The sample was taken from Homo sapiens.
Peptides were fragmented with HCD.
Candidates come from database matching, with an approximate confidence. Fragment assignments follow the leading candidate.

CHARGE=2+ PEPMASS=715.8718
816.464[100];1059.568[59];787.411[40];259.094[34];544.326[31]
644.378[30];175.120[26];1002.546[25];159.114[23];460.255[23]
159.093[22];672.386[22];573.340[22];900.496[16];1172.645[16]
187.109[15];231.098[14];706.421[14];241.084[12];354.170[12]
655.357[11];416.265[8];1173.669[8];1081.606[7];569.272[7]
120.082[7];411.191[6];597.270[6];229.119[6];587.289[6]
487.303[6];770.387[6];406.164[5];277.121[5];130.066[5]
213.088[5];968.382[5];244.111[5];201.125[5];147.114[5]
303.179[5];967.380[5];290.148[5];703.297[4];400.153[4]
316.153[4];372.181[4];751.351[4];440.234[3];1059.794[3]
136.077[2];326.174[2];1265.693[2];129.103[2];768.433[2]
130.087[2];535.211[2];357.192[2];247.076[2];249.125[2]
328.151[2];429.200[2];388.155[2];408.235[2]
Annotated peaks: y1 +R at 175.120 | y2 +D at 290.148 | y4 +GL at 460.255 | y5 +L at 573.340 | y6 +A at 644.378 | y8 +TA at 816.464 | y9 +W at 1002.546 | y10 +G at 1059.568 | y11 +L at 1172.645 | b2 +EE at 259.094 | b3 +L at 372.181 | b4 +G at 429.200 | b2-H2O at 241.084 | b3-H2O at 354.170 | b4-H2O at 411.191 | b5-H2O at 597.270 | a2 at 231.098 | internal-LD-CO at 201.125 | internal-LD at 229.119 | internal-GW at 244.111 | internal-LGW at 357.192 | immonium W at 159.093
ID: EELGWTAALGLDR
Posterior probability: 99%
Modifications: none
Precursor mass error: +6.2 ppm
Intensity explained: 58%
Bond coverage: 9 of 12
Neutral mass: 1429.729 Da